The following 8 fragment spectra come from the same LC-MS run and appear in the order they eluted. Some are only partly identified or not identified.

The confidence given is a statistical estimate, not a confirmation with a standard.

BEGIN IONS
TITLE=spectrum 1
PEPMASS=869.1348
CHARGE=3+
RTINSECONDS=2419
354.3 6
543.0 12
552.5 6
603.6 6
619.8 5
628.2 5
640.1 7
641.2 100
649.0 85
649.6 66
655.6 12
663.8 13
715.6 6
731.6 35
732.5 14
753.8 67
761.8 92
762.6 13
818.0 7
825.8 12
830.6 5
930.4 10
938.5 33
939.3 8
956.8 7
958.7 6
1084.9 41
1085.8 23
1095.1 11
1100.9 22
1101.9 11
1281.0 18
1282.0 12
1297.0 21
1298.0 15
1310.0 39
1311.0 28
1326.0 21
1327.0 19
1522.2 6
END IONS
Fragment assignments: y2 552.5, y3 715.6, y4 830.6, y5 958.7, y8 1281.0, y8²⁺ 641.2, y11 1522.2, y11²⁺ 761.8, y12²⁺ 825.8, y14²⁺ 938.5, b3 603.6, b4 731.6, b6 956.8, b7 1084.9, b7²⁺ 543.0, b9²⁺ 628.2, b10 1326.0, b10²⁺ 663.8, b4 13C 732.5, b7 13C 1085.8, y8 13C 1282.0, b10 13C 1327.0
Proposed peptide: [+304.2071]-IGQQPQQP[+15.9949]GAPPQQDYTK[+304.2071] (weak, 45%); [+304.2071]-IGQQPQQPGAPP[+15.9949]QQDYTK[+304.2071] (very weak, 15%); [+304.2071]-IGQQPQQPGAP[+15.9949]PQQDYTK[+304.2071] (very weak, 15%)
The site of the modification is ambiguous.
Measured neutral mass: 2604.383 Da

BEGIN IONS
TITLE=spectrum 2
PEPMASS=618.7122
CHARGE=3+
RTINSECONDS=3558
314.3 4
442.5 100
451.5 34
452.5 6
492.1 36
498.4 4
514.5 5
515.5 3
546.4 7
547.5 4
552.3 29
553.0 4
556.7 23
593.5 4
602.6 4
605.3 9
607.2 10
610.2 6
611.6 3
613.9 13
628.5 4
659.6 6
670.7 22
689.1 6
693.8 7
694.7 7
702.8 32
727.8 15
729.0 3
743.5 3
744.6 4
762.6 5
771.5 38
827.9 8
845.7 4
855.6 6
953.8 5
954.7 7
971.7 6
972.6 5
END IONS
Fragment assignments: y1 451.5, y2²⁺ 442.5, y3²⁺ 492.1, y4²⁺ 556.7, y5²⁺ 613.9, y6²⁺ 670.7, y7²⁺ 727.8, y8²⁺ 771.5, y9³⁺ 552.3, b3 314.3, b6 628.5, b7 743.5, b10²⁺ 702.8, y5-H2O²⁺ or y5-NH3²⁺ 605.3, y1 13C 452.5
Proposed peptide: SLLSNLDEVK[+304.2071]K[+304.2071] (very strong, 99%)
Matched intensity: 74%; Bond coverage: 9 of 10; Protein's organism: Homo sapiens; Measured neutral mass: 1853.115 Da

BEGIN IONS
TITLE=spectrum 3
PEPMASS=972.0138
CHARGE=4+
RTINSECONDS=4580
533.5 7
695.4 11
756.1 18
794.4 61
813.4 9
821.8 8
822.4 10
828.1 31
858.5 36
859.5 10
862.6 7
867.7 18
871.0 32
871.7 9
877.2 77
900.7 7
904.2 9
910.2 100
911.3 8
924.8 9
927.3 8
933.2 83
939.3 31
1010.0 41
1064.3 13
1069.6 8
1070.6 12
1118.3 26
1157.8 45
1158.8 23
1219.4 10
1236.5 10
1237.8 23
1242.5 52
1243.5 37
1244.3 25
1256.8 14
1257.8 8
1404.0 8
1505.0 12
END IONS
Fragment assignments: y6 695.4, y7 858.5, y9 1070.6, y10 1157.8, y11 1256.8, y12 1404.0, y13 1505.0, y16²⁺ 939.3, y24³⁺ 1118.3, b2 533.5, b13³⁺ 794.4, b14³⁺ 828.1, b15³⁺ 877.2, b16³⁺ 910.2, b19³⁺ 1010.0, b20³⁺ 1064.3, b25³⁺ 1237.8, y7 13C 859.5, y10 13C 1158.8, y11 13C 1257.8
Proposed peptide: [+304.2071]-VEPPK[+304.2071]K[+304.2071]EGTEEQDTFVSVIYC[+57.0215]SGTDR selected as M+1 (strong, 90%)
Matched intensity: 61%; Bond coverage: 10 of 25; Protein's organism: Homo sapiens; Measured neutral mass: 3884.026 Da (M+1 peak)

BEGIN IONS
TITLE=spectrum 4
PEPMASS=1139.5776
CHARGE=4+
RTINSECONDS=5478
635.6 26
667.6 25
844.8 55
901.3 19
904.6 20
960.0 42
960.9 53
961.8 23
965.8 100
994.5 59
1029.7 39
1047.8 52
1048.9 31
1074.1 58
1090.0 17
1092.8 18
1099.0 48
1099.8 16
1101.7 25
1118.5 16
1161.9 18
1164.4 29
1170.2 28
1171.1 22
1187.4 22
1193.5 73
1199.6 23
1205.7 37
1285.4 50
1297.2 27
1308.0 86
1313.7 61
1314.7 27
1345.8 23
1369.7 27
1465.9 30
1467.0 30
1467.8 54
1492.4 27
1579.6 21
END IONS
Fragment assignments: no ion series assigned
Proposed peptide: unknown
Measured neutral mass: 4554.281 Da

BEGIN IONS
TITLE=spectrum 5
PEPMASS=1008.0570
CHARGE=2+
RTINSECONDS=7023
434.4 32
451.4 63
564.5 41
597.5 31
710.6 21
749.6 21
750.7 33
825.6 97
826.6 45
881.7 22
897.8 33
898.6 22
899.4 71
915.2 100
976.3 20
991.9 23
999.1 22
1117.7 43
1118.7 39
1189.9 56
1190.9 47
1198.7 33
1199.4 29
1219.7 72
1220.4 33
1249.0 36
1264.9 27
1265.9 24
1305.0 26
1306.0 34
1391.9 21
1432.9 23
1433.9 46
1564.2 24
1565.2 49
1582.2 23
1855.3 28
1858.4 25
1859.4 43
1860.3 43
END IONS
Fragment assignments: y1 451.4, y2 564.5, y4 750.7, y5 897.8, y7 1189.9, y8 1305.0, b1 434.4, b2 597.5, b3 710.6, b4 825.6, b6 1117.7, b7 1264.9, b9-H2O 1432.9, b10 or y10-NH3 1564.2, b4 13C 826.6, y5 13C 898.6, y7 13C 1190.9, b7 13C 1265.9
Proposed peptide: [+304.2071]-EYIDYEFSVLK[+304.2071] selected as M+1 (very strong, 99%)
Matched intensity: 45%; Bond coverage: 8 of 10; Protein's organism: Homo sapiens; Measured neutral mass: 2014.099 Da (M+1 peak)

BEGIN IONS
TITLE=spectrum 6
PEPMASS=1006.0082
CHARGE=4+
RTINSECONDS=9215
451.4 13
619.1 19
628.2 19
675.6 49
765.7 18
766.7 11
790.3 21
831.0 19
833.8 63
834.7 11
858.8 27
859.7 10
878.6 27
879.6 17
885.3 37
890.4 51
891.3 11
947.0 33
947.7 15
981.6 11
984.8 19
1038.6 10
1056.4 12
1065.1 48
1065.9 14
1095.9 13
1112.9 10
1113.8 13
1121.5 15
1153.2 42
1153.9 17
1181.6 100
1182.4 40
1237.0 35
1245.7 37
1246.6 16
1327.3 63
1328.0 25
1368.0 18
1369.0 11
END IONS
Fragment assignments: y1 451.4, y10²⁺ 790.3, y11²⁺ 833.8, y12²⁺ 890.4, y13²⁺ 947.0, y17²⁺ 1153.2, y18²⁺ 1181.6, y19²⁺ 1245.7, y20²⁺ 1327.3, b4 765.7, b5 878.6, b6 1038.6, b7 1153.9, b8²⁺ 628.2, b9 1368.0, b12²⁺ 858.8, b16²⁺ 1065.1, b16-H2O²⁺ 1056.4, b17-H2O²⁺ 1112.9, b4 13C 766.7, b5 13C 879.6, b9 13C 1369.0
Proposed peptide: [+304.2071]-DVDMLC[+57.0215]DTLYQGGN[+0.9840]QLLLSDQELTEQFHK[+304.2071] selected as M+1 (very weak, 35%); [+304.2071]-DVDMLC[+57.0215]DTLYQGGNQLLLSDQELTEQ[+0.9840]FHK[+304.2071] selected as M+1 (very weak, 25%); [+304.2071]-DVDMLC[+57.0215]DTLYQGGNQLLLSDQ[+0.9840]ELTEQFHK[+304.2071] selected as M+1 (very weak, 20%); [+304.2071]-DVDMLC[+57.0215]DTLYQGGNQ[+0.9840]LLLSDQELTEQFHK[+304.2071] selected as M+1 (very weak, 5%)
Protein's organism: Homo sapiens; Measured neutral mass: 4020.004 Da (M+1 peak)

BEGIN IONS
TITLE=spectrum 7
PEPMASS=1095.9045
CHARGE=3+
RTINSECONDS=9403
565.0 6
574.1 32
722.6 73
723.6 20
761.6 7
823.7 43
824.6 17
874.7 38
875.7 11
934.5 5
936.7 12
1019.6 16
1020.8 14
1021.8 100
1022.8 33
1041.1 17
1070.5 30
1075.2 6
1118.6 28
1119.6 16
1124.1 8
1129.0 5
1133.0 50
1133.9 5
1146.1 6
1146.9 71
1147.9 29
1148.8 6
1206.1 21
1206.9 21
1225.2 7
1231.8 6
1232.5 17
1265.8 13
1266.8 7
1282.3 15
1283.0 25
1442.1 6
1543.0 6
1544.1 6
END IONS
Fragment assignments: y4 722.6, y5 823.7, y6 936.7, y8 1146.9, y8²⁺ 574.1, y14²⁺ 934.5, y18²⁺ 1133.0, y19²⁺ 1206.1, b4 761.6, b5 874.7, b6 1021.8, b16²⁺ 1070.5, b17²⁺ 1118.6, b19²⁺ 1231.8, b20²⁺ 1282.3, y8-H2O 1129.0, y17-H2O²⁺ 1075.2, y4 13C 723.6, y5 13C 824.6, b5 13C 875.7, b6 13C 1022.8, y8 13C 1147.9
Proposed peptide: [+304.2071]-VDLELFPSPDM[+15.9949]EC[+57.0215]ADVPLLTPSSK[+304.2071] selected as M+1 (strong, 85%)
Matched intensity: 76%; Bond coverage: 9 of 23; Protein's organism: Homo sapiens; Measured neutral mass: 3284.692 Da (M+1 peak)

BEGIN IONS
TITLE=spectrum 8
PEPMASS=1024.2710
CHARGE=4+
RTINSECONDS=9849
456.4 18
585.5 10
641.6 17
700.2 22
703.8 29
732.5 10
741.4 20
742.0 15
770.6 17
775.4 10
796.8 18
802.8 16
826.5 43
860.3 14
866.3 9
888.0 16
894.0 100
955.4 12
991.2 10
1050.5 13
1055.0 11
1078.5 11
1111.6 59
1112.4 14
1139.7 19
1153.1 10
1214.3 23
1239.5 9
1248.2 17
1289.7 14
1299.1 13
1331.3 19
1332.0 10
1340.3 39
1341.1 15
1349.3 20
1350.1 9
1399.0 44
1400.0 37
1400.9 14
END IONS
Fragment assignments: y4 456.4, y5 585.5, y7 770.6, y13 1399.0, y13²⁺ 700.2, b4 732.5, b15²⁺ 955.4, b17²⁺ 1055.0, b18²⁺ 1111.6, y13 13C 1400.0
Proposed peptide: [+304.2071]-RPSSVGELAS[+79.9663]LGQELQAITTATTPSLDSEGQEPALR (very weak, 25%); [+304.2071]-RPSSVGELASLGQELQAITTATT[+79.9663]PSLDSEGQEPALR (very weak, 15%); [+304.2071]-RPSSVGELASLGQELQAITTATTPSLDS[+79.9663]EGQEPALR (very weak, 10%); [+304.2071]-RPSS[+79.9663]VGELASLGQELQAITTATTPSLDSEGQEPALR (very weak, 5%)
The site of the modification is ambiguous.
Measured neutral mass: 4093.055 Da

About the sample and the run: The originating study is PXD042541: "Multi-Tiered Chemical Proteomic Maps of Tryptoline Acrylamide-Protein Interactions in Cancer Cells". Sample species: Homo sapiens. Sample conditions: strain: Ramos; material: cells. Cleavage enzyme: trypsin. Frag. method: CID. Low-resolution MS/MS; allow 0.5 m/z on fragment masses.